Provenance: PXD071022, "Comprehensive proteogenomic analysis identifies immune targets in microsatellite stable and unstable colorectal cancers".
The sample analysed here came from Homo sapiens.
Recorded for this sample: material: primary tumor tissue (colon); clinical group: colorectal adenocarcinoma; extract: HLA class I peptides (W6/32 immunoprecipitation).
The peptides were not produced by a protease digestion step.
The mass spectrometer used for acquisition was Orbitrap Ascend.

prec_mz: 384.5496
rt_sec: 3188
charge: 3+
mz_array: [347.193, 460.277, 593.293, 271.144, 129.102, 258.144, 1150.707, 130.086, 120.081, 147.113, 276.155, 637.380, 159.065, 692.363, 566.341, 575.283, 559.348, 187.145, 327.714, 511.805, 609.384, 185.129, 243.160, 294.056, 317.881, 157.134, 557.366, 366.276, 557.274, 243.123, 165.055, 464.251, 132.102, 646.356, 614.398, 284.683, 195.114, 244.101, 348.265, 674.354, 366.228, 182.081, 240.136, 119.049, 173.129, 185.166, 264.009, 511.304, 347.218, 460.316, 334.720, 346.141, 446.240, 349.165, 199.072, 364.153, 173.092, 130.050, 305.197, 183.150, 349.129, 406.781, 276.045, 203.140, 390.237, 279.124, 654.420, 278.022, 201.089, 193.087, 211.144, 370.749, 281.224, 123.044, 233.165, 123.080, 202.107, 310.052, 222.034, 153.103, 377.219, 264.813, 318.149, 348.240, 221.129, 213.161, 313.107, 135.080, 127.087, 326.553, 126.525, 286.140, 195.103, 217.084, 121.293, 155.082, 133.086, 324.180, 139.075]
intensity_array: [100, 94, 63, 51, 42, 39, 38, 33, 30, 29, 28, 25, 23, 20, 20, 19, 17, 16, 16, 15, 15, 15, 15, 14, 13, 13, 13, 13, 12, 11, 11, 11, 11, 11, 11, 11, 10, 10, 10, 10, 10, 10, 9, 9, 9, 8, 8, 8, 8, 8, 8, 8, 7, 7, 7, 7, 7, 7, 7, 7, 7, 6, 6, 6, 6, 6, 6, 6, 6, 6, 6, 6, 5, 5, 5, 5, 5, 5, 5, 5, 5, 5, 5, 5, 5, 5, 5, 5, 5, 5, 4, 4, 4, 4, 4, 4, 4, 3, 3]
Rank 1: KTFSEVLAEK [very strong]
Chemical formula: C52H86N12O17
Precursor error: +3.1 ppm
Intensity explained: 43%
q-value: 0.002
Protein: Zinc finger CCCH domain-containing protein 11A (ZC3H11A, O75152)
Position in protein: 404-413
Taxon: Homo sapiens
Marked peaks: 347.193 y3 | 460.277 y4 | 593.293 b5 | 129.102 y1-H2O | 258.144 y2-H2O | 130.086 y1-NH3 | 120.081 imm. F | 147.113 y1 | 276.155 y2 | 692.363 b6 | 575.283 b5-H2O | 559.348 y5 | 464.251 b4 | 674.354 b6-H2O | 346.141 int FSE-H2O | 446.240 b4-H2O | 364.153 int FSE | 377.219 b3